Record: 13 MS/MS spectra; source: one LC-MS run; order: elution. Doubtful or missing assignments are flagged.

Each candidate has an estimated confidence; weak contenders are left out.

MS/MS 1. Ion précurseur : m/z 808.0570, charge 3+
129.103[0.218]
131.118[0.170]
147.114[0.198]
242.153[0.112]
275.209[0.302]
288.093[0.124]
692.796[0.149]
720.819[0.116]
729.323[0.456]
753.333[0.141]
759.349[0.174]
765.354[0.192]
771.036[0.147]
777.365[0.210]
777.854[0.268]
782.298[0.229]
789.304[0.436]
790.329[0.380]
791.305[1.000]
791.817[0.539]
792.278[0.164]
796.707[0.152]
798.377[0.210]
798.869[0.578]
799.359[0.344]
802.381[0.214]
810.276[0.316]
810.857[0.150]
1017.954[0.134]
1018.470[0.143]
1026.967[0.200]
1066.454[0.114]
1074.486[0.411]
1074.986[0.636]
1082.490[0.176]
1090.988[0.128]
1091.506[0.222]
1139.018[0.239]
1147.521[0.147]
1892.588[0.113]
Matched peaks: -
Suggested sequence: unidentified

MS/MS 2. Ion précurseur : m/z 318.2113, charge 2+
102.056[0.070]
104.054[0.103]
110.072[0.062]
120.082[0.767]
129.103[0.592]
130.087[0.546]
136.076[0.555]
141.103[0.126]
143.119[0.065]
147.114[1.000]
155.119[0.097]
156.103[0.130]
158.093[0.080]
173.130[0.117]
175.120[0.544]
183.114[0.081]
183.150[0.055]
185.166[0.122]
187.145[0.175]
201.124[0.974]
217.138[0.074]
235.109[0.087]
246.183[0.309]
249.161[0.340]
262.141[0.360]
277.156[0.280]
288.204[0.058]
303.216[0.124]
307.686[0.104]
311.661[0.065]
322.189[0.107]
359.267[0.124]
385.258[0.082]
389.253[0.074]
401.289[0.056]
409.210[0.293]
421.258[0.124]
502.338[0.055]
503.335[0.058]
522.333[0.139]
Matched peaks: -
Suggested sequence: unknown

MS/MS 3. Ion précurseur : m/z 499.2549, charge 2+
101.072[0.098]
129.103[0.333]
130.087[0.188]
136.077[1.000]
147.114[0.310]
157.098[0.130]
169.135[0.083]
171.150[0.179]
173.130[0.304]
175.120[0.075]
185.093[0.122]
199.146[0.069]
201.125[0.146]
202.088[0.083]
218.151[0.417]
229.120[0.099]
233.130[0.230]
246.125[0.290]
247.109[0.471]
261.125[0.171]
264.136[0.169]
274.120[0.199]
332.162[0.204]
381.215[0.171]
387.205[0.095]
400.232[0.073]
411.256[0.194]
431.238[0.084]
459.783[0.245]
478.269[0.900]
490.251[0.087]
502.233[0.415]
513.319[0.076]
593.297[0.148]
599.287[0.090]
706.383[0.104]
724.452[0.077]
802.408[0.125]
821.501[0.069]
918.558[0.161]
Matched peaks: 147.114 y1+ +K | 218.151 y2+ +A | 381.215 y3+ +Y | 478.269 y4+ +P | 593.297 y5+ +D | 706.383 y6+ +L | 129.103 y1-H2O+ | 130.087 y1-NH3+ | 201.125 y2-NH3+ | 274.120 b2-H2O+ | 387.205 b3-H2O+ | 502.233 b4-H2O+ | 599.287 b5-H2O+ | 101.072 a1+ | 264.136 a2+ | 490.251 precursor-H2O++ | 229.120 int(LD) | 233.130 int(PY-CO) | 261.125 int(PY) | 332.162 int(PYA) | 136.077 imm. Y
Suggested sequence: QYLDPYAK [almost certain]

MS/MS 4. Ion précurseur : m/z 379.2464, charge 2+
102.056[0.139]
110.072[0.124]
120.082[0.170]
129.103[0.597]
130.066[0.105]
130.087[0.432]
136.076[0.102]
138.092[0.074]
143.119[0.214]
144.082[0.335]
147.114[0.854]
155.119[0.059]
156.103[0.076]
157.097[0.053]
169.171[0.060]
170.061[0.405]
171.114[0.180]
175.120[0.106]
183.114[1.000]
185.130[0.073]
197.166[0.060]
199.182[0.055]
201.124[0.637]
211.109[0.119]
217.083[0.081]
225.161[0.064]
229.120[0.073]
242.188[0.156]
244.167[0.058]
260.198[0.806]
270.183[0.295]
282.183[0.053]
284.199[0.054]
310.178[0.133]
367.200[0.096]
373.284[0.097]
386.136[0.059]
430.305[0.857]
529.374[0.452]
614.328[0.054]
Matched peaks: 147.114 y1+ +K | 260.198 y2+ +L | 373.284 y3+ +L | 430.305 y4+ +G | 529.374 y5+ +V | 229.120 b2+ +EV | 129.103 y1-H2O+ | 130.087 y1-NH3+ | 242.188 y2-H2O+ | 211.109 b2-H2O+ | 310.178 b3-H2O+ | 367.200 b4-H2O+ | 102.056 a1+ | 201.124 a2+ | 143.119 int(GL-CO) | 157.097 int(VG) | 171.114 int(GL) | 270.183 int(VGL) | 284.199 int(GLL)
Suggested sequence: EVVGLLK [highly likely]

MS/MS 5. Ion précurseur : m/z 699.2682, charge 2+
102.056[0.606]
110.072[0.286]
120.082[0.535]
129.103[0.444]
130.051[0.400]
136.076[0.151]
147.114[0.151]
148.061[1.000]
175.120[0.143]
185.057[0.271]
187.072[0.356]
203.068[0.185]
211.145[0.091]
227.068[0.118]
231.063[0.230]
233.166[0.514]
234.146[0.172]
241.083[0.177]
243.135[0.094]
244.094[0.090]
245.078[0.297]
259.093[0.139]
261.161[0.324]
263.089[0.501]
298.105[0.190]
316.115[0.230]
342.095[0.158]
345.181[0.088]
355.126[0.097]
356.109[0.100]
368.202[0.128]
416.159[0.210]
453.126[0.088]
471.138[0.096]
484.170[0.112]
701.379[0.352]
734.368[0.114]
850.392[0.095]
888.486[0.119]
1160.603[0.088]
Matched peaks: 148.061 y1+ +E | 263.089 y2+ +D | 261.161 b2+ +FL | 130.051 y1-H2O+ | 245.078 y2-H2O+ | 233.166 a2+ | 244.094 int(GEG) | 298.105 int(EGE-H2O) | 316.115 int(EGE) | 102.056 imm. E | 120.082 imm. F
Suggested sequence: FLEGEGEEEDDE [more likely than not]

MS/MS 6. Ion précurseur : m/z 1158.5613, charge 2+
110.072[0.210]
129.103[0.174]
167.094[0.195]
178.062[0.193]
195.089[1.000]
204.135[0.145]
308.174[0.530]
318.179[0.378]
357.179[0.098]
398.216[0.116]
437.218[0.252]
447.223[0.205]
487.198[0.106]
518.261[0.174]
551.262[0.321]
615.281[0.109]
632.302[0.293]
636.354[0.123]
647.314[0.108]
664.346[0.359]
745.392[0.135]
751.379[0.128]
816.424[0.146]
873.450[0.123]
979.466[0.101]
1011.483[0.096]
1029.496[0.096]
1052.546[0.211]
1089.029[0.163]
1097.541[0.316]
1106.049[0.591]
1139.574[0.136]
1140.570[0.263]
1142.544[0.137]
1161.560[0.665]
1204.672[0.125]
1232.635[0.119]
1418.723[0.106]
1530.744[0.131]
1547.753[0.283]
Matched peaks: -
Suggested sequence: unassigned

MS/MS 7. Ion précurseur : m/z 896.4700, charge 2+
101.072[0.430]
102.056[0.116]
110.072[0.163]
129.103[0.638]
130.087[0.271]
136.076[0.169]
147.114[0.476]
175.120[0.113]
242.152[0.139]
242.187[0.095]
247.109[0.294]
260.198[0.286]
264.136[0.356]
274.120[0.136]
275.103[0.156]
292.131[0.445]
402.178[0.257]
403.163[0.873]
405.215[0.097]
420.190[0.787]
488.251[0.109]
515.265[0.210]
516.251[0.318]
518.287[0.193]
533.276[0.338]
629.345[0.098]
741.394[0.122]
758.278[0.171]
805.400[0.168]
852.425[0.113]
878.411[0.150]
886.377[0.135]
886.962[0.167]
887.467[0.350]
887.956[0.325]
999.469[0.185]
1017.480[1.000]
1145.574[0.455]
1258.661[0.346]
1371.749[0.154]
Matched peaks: 147.114 y1+ +K | 260.198 y2+ +I | 518.287 y4+ +EE | 805.400 y7+ +ATD | 1017.480 y9+ +PD | 1145.574 y10+ +K | 1258.661 y11+ +I | 1371.749 y12+ +I | 292.131 b2+ +QY | 420.190 b3+ +Q | 533.276 b4+ +I | 129.103 y1-H2O+ | 130.087 y1-NH3+ | 242.187 y2-H2O+ | 999.469 y9-H2O+ | 741.394 y13-H2O++ | 274.120 b2-H2O+ | 275.103 b2-NH3+ | 402.178 b3-H2O+ | 403.163 b3-NH3+ | 515.265 b4-H2O+ | 516.251 b4-NH3+ | 101.072 a1+ | 264.136 a2+ | 886.962 precursor-H2O++ | 242.152 int(QI) | 405.215 int(YQI) | 102.056 imm. E | 136.076 imm. Y | 887.467 precursor-H2O++ isotope
Suggested sequence: QYQIIKPDATDEEIK isolated at M+1 [highly likely]

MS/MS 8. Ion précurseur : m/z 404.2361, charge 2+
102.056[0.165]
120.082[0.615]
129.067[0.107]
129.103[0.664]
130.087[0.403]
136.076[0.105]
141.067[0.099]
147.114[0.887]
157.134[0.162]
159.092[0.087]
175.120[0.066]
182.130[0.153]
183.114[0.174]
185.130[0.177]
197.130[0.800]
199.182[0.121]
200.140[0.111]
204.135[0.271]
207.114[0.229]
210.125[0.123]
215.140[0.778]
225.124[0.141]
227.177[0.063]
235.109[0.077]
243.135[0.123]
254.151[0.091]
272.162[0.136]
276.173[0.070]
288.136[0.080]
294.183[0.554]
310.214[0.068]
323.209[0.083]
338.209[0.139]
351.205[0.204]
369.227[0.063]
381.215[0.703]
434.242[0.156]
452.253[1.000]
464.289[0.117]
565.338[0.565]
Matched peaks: 147.114 y1+ +K | 294.183 y2+ +F | 381.215 y3+ +S | 452.253 y4+ +A | 565.338 y5+ +L | 243.135 b2+ +EL | 129.103 y1-H2O+ | 130.087 y1-NH3+ | 276.173 y2-H2O+ | 434.242 y4-H2O+ | 225.124 b2-H2O+ | 338.209 b3-H2O+ | 102.056 a1+ | 215.140 a2+ | 157.134 int(LA-CO) | 185.130 int(LA) | 199.182 int(LL-CO) | 207.114 int(SF-CO) | 227.177 int(LL) | 235.109 int(SF) | 254.151 int(LAS-H2O) | 272.162 int(LAS) | 120.082 imm. F
Suggested sequence: ELLASFK [highly likely]

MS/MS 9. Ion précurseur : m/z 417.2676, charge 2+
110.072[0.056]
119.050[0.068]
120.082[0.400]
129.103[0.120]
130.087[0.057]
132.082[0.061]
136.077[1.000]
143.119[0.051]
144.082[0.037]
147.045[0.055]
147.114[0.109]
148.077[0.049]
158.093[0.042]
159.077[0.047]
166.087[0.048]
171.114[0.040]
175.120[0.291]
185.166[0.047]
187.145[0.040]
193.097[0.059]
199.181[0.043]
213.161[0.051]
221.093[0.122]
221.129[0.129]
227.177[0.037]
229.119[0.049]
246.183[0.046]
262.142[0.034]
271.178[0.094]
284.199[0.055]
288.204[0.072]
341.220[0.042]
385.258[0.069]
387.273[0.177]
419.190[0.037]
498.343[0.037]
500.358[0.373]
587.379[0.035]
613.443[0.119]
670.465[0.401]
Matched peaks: 175.120 y1+ +R | 288.204 y2+ +L | 387.273 y3+ +V | 500.358 y4+ +L | 613.443 y5+ +I | 670.465 y6+ +G | 221.093 b2+ +YG | 158.093 y1-NH3+ | 271.178 y2-NH3+ | 193.097 a2+ | 143.119 int(GI-CO) | 171.114 int(GI) | 185.166 int(LV-CO) | 199.181 int(IL-CO) | 213.161 int(LV) | 227.177 int(IL) | 284.199 int(GIL) | 136.077 imm. Y
Suggested sequence: YGILVLR [almost certain]

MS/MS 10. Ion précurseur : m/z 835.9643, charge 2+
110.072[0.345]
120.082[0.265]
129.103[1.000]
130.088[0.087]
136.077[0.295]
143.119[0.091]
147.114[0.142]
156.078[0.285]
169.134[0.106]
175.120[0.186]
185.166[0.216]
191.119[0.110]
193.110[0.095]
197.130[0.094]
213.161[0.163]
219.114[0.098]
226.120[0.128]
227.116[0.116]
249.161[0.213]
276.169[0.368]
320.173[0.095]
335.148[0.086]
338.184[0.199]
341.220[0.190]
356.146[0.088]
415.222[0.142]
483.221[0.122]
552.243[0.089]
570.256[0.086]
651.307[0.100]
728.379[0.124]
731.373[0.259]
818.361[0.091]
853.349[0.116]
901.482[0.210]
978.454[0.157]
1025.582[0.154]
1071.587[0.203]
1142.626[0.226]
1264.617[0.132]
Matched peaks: -
Suggested sequence: no reliable match

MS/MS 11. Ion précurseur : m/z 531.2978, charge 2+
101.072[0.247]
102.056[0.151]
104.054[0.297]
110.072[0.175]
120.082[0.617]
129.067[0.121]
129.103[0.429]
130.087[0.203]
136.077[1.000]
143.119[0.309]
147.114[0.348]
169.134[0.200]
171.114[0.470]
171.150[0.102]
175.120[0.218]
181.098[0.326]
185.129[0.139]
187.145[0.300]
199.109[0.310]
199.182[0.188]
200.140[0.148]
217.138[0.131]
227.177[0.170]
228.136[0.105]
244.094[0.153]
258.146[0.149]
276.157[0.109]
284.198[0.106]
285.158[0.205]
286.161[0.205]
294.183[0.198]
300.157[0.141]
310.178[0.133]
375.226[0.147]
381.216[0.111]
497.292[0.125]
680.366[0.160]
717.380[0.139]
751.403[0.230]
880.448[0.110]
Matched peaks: -
Suggested sequence: unknown

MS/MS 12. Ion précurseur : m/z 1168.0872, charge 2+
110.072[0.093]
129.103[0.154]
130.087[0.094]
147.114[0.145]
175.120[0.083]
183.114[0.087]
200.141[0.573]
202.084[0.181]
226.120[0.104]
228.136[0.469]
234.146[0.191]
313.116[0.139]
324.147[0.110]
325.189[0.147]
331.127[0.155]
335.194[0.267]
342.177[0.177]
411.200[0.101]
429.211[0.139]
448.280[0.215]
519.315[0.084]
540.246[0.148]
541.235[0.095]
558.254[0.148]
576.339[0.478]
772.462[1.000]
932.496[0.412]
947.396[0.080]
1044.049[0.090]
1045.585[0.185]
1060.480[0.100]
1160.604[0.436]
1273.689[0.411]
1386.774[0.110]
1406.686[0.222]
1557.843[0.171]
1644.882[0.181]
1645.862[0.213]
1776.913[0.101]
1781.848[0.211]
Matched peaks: -
Suggested sequence: unassigned

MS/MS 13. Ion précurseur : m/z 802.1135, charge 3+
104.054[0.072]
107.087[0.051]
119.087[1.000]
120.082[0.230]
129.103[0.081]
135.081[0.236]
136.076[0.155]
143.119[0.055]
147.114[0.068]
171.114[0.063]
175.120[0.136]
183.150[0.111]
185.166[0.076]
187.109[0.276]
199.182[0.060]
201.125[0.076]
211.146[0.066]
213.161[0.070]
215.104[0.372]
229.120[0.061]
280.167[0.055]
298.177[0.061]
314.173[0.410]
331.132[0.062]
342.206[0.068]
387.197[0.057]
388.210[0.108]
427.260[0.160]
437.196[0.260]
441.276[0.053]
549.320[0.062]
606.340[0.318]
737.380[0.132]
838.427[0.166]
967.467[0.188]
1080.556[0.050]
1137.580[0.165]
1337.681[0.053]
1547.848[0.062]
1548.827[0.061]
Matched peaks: -
Suggested sequence: no reliable match
Part of the spectrum fits: DVVLLDVTPLSLGIETMGGVFAR (3+, m/z 801.44): 175.120 y1+ | 215.104 b2+ | 314.173 b3+ | 606.340 y6+ | 737.380 y7+ | 838.427 y8+ | 967.467 y9+ | 1080.556 y10+ | 1337.681 y13+

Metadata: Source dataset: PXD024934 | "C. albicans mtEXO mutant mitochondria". Biological source: Candida albicans. Recorded for this sample: material: isolated mitochondria; extract: FASP trypsin digest. The peptides come from proteins digested with trypsin. For these measurements the instrument was LTQ Orbitrap Elite and fragmentation was done by HCD.